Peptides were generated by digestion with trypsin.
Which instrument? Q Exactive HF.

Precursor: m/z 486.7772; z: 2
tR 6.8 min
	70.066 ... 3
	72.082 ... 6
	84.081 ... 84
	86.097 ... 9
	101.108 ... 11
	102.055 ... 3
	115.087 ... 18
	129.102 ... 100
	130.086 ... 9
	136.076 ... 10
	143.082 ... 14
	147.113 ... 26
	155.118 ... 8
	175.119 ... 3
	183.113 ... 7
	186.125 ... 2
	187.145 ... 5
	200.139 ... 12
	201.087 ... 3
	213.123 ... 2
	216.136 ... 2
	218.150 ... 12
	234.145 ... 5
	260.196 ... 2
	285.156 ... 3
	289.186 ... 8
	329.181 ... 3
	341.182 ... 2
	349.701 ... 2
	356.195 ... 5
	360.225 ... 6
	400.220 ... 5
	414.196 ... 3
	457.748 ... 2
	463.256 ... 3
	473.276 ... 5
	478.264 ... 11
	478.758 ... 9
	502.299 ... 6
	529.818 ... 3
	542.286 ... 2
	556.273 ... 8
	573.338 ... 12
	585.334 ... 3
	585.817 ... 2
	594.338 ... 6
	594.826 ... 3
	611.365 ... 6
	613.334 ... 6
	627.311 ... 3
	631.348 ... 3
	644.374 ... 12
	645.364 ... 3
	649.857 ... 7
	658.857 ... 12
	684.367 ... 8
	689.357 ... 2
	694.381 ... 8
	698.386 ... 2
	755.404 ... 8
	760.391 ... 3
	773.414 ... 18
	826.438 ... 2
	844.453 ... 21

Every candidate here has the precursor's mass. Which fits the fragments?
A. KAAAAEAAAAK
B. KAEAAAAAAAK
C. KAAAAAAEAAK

B
How many b and y ions does each candidate match? 14 for A, 18 for B and 10 for C.

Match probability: 99%
Labelled peaks: {"147.113": "y1+", "218.150": "y2+", "289.186": "y3+", "360.225": "y4+", "216.136": "y5++", "502.299": "y6+", "573.338": "y7+", "644.374": "y8+", "773.414": "y9+", "844.453": "y10+", "200.139": "b2+", "329.181": "b3+", "400.220": "b4+", "542.286": "b6+", "613.334": "b7+", "684.367": "b8+", "755.404": "b9+", "826.438": "b10+", "129.102": "y1-H2O+", "130.086": "y1-NH3+", "183.113": "b2-NH3+", "101.108": "a1+", "585.334": "a7+", "478.264": "precursor-NH3++", "285.156": "int AAAA", "84.081": "imm K-NH3", "102.055": "imm E"}